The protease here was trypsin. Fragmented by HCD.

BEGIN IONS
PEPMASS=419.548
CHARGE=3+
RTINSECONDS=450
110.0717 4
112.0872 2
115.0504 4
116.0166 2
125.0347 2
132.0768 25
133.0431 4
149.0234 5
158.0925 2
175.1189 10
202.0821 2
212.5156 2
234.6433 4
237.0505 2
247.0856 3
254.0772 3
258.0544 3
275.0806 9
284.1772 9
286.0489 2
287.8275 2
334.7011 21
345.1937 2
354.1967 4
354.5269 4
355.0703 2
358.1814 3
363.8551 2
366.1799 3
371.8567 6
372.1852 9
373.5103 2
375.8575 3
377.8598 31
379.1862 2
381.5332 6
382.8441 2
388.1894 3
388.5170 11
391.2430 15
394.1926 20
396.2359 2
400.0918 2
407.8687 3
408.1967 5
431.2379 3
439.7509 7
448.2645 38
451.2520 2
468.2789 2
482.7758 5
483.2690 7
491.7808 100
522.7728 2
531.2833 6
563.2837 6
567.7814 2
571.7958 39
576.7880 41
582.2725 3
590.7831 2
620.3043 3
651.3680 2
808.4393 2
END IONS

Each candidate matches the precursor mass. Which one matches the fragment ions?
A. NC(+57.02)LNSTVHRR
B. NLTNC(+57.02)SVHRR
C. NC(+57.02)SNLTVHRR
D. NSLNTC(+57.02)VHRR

NC(+57.02)SNLTVHRR, listed as C. How many b and y ions match? 8 for A, 5 for B, 10 for C and 6 for D.

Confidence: 99%
Peak labels:
175.1189: y1
468.2789: y3
234.6433: y3++
284.1772: y4++
334.7011: y5++
391.2430: y6++
448.2645: y7++
491.7808: y8++
571.7958: y9++
381.5332: y9+++
275.0806: b2
158.0925: y1-NH3
451.2520: y3-NH3
651.3680: y5-NH3
439.7509: y7-NH3++
482.7758: y8-H2O++
483.2690: y8-NH3++
563.2837: y9-NH3++
258.0544: b2-NH3
247.0856: a2
202.0821: internal SN
110.0717: Imm-H
112.0872: Imm-R-NH3
133.0431: Imm-C(cam)